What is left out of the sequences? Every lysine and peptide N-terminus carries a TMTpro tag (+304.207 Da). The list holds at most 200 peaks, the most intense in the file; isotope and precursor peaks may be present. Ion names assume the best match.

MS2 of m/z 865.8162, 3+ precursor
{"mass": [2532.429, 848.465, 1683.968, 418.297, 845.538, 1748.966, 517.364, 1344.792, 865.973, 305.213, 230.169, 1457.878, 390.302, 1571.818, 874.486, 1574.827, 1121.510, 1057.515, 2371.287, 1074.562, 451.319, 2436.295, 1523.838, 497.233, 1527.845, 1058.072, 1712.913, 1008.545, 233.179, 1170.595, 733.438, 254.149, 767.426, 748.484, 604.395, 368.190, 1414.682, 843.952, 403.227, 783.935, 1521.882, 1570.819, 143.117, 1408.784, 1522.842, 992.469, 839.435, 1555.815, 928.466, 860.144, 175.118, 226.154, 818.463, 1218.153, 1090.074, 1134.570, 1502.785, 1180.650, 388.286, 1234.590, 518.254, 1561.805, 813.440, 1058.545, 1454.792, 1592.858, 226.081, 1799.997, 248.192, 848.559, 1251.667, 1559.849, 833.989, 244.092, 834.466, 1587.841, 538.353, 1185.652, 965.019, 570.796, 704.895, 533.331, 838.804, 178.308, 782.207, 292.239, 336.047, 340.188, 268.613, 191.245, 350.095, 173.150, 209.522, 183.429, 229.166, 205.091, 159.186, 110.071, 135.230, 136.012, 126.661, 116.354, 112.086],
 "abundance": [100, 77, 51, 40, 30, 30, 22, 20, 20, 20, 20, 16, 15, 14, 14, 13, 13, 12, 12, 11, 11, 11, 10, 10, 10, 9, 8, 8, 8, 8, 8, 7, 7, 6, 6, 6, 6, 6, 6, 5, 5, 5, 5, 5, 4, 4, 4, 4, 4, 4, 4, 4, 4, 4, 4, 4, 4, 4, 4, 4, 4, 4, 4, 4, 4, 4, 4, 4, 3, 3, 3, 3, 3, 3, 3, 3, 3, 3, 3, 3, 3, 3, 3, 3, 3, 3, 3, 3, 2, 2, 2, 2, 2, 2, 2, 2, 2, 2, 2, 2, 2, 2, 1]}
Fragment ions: [(112.086, "immonium R-NH3"), (305.213, "cleaved tag"), (340.188, "internal PEL"), (390.302, "a1"), (418.297, "b1"), (451.319, "y1"), (517.364, "b2"), (538.353, "y2"), (604.395, "b3"), (704.895, "y9++"), (733.438, "b4"), (748.484, "y4"), (845.538, "y5"), (848.465, "b5"), (860.144, "prec-NH3+++"), (874.486, "y12++"), (1074.562, "b7"), (1344.792, "y9-CH4SO"), (1408.784, "y9"), (1457.878, "y10-CH4SO"), (1521.882, "y10"), (1683.968, "y12-CH4SO")]
Peptide candidates:
#1 IVSEDPELPYM[Oxidation]RPPLSK: leaning, 80%
#2 IVSEDPELP[Oxidation]YMRPPLSK: doubtful, 15%
Positional isomers that this scan does not fully resolve.
Measured neutral mass: 2594.427 Da

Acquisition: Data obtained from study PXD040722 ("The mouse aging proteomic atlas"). The sample originates from Mus musculus. The sample: strain: C57BL/6J; genotype: wild type; mixed in run: ages 6, 15, 24 and 30 months. The proteins underwent trypsin digestion. The mass spectrometer was Orbitrap Fusion Lumos.